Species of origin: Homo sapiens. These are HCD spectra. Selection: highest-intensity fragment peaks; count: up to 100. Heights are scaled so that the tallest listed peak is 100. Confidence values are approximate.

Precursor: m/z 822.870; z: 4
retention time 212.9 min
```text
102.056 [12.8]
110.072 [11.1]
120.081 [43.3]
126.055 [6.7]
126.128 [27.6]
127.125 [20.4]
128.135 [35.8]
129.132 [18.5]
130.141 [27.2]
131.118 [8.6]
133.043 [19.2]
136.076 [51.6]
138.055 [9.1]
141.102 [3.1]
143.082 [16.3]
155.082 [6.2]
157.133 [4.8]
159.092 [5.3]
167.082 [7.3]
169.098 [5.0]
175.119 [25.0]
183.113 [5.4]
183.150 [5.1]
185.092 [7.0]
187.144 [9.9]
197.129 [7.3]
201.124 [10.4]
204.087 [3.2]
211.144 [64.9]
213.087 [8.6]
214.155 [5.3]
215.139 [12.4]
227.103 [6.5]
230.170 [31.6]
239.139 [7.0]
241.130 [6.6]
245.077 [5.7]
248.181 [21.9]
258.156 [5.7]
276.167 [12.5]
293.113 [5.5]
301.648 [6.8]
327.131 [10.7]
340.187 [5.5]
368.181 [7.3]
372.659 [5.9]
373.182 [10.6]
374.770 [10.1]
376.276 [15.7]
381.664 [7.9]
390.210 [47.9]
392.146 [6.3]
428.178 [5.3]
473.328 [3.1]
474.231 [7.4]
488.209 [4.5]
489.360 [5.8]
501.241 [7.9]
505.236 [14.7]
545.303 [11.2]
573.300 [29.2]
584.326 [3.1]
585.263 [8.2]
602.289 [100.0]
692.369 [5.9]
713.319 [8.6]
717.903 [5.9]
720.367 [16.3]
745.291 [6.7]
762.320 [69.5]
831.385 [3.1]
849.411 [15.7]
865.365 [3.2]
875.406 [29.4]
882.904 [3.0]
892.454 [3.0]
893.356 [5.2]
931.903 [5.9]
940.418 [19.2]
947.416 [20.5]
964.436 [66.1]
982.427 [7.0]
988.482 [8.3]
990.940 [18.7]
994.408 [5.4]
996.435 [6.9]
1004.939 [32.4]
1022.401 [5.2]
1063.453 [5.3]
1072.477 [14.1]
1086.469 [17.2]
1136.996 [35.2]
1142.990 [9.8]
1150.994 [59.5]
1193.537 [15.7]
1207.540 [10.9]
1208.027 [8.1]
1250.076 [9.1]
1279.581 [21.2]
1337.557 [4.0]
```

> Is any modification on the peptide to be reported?
Yes. The peptide carries the following: carbamidomethylation on C22.

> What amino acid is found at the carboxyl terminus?
Arginine (R)

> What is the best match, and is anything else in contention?
1) RESTVFEDLSDEAERDEYELLC(cam)PDNTR (99%)

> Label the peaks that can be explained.
| m/z | ion |
|---|---|
| 102.06 | immonium E |
| 120.08 | immonium F |
| 133.04 | immonium C(cam) |
| 136.08 | immonium Y |
| 175.12 | y1 |
| 183.11 | internal TV-H2O |
| 185.09 | internal PD-CO |
| 201.12 | internal TV |
| 213.09 | internal PD |
| 245.08 | internal ED |
| 258.16 | a2 |
| 276.17 | y2 |
| 293.11 | internal EY |
| 301.65 | y5²⁺ |
| 327.13 | internal PDN |
| 372.66 | y6-H2O²⁺ |
| 373.18 | b3 |
| 381.66 | y6²⁺ |
| 390.21 | y3 |
| 392.15 | internal FED |
| 428.18 | internal PDNT |
| 474.23 | b4 |
| 488.21 | y4-NH3 |
| 505.24 | y4 |
| 545.30 | a5 |
| 573.30 | b5 |
| 585.26 | y5-NH3 |
| 602.29 | y5 |
| 692.37 | a6 |
| 720.37 | b6 |
| 745.29 | y6-NH3 |
| 762.32 | y6 |
| 849.41 | b7 |
| 875.41 | y7 |
| 882.90 | b15²⁺ |
| 931.90 | b16-NH3²⁺ |
| 940.42 | b16²⁺ |
| 947.42 | b8-NH3 |
| 964.44 | b8 |
| 988.48 | y8 |
| 996.44 | b17-NH3²⁺ |
| 1004.94 | b17²⁺ |
| 1086.47 | b18²⁺ |
| 1150.99 | b19²⁺ |
| 1207.54 | b20²⁺ |
| 1279.58 | b11 |

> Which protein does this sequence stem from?
Lactotransferrin (LTF, P02788), residues 229 to 255.